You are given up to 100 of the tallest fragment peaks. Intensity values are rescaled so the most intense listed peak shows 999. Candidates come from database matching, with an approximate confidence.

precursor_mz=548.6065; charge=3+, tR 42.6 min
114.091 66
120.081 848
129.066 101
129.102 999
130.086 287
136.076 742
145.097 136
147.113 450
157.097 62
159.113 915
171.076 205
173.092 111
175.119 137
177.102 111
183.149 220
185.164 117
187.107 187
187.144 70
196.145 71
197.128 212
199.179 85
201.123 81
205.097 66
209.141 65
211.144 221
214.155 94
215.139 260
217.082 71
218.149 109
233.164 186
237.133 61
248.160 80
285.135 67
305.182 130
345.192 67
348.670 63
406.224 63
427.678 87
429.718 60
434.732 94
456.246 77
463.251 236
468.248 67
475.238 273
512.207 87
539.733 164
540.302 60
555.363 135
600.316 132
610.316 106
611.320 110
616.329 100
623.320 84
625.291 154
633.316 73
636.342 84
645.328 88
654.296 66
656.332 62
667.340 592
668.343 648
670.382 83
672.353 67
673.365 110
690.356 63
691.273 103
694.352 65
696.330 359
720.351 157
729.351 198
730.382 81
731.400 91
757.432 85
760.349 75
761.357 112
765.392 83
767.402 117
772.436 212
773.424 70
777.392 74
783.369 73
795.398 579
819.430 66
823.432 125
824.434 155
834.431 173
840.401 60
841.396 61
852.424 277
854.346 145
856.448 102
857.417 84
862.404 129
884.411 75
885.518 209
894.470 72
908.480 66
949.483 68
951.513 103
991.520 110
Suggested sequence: SVEETFGHSFTFKK
Probability correct: 99%
Modifications: none
Formula: C76H110N18O23
Matched intensity: 28%
Backbone bonds with an ion: 7 of 13
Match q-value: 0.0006
Observed mass: 1642.798 Da
Order taken from the database: S1-V2, T5-F6, F10-K13
Annotated peaks: 120.081 imm F, 129.102 y1-H2O, 130.086 y1-NH3, 147.113 y1, 159.113 a2, 187.107 b2, 600.316 y10 2+, 656.332 y11-NH3 2+, 670.382 y5, 720.351 y12-H2O 2+, 729.351 y12 2+, 757.432 y6, 894.470 y7, 951.513 y8
Apparently also in the isolation window: QLKDFGQGVGFGTSAK (3+, m/z 547.29): 218.149 y2, 305.182 y3, 463.251 y5, 610.316 y6, 667.340 y7, 823.432 y9

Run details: The material is from Maribacter sp. MAR_2009_72. Sample details: strain: MAR_2009_72 (DSM 29384); material: cells; medium: HaHa_100V with 0.3 g/L casamino acids; treatment: galactose; dose: 2 g/L; time: harvest at OD600 0.25. Proteins were subjected to digestion with trypsin. Fragmentation: HCD; instrument: Q Exactive HF.